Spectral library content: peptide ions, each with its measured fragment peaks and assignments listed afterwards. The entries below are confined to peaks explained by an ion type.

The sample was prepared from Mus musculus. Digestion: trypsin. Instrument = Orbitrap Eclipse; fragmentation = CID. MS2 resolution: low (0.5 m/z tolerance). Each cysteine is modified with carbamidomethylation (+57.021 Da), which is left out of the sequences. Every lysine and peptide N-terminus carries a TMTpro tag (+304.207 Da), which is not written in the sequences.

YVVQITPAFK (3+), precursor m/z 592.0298
383.9 799 y4++
434.4 184 y5++ or y1-NH3
451.4 213 y1
454.4 342 b5++
505.0 999 b6++
544.5 85 b7-H2O++
598.6 78 y2
662.4 224 b9++
666.5 45 b3
669.7 39 y3
766.6 625 y4
794.7 96 b4
867.7 60 y5
907.7 88 b5
980.7 18 y6
1008.7 454 b6
1009.5 33 b6 isotope
Probability: 99%

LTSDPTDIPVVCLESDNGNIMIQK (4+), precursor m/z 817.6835
346.8 102 y3++
412.4 143 y4++
451.5 495 y1
452.5 78 y1 isotope
562.6 240 y2-NH3
574.7 595 b8++
579.5 846 y2
580.7 322 y2 isotope
692.6 270 y3
721.5 220 b4
777.3 352 y11++
801.9 70 b12++
913.5 107 y13++
923.4 107 b14++
963.5 128 y14++
1034.7 313 b7
1035.7 158 b7 isotope
1147.6 999 b8
1148.7 741 b8 isotope
1442.7 93 b11
Probability: 99%

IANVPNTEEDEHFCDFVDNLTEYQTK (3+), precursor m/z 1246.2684
552.5 180 y2
680.6 287 y3
702.5 775 b4
703.5 384 b4 isotope
827.7 774 b12++
843.6 496 y4
901.2 537 b13++
972.6 233 y5
1073.7 611 y6
1074.6 391 y6 isotope
1112.2 494 b16++
1161.6 273 b17++
1186.6 210 y7
1219.4 999 b18++
1300.7 724 y8
1387.8 275 b10
1415.8 693 y9
1416.9 508 y9 isotope
1516.8 494 b11
1517.9 259 b11 isotope
1653.9 222 b12
Probability: 99%

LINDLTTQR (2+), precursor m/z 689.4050
390.4 48 a1
418.4 227 b1
505.4 48 y4
618.5 999 y5
628.4 46 b3-NH3
680.5 213 p-H2O++
760.5 822 b4
847.6 150 y7
960.7 367 y8
961.6 33 y8 isotope
974.8 193 b6
1057.8 47 b7-H2O
1075.8 40 b7
1185.8 32 b8-H2O
1203.8 75 b8
Probability: 99%

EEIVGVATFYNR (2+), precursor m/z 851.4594
434.4 280 b1
452.3 70 y3
535.4 89 a2
563.6 436 b2
599.3 85 y4
648.6 124 a3
676.5 581 b3
700.4 145 y5
771.5 448 y6
772.4 78 y6 isotope
775.6 675 b4
832.6 403 b5
833.5 127 b5 isotope
842.8 636 p-H2O++
870.7 145 y7
927.6 999 y8
931.8 506 b6
1002.7 311 b7
1026.7 628 y9
1027.6 146 y9 isotope
1085.7 110 b8-H2O
1103.7 220 b8
1139.8 526 y10
1140.8 64 y10 isotope
1232.7 139 b9-H2O
1250.9 91 b9
1268.9 726 y11
1527.9 140 b11
1528.9 124 b11 isotope
Probability: 99%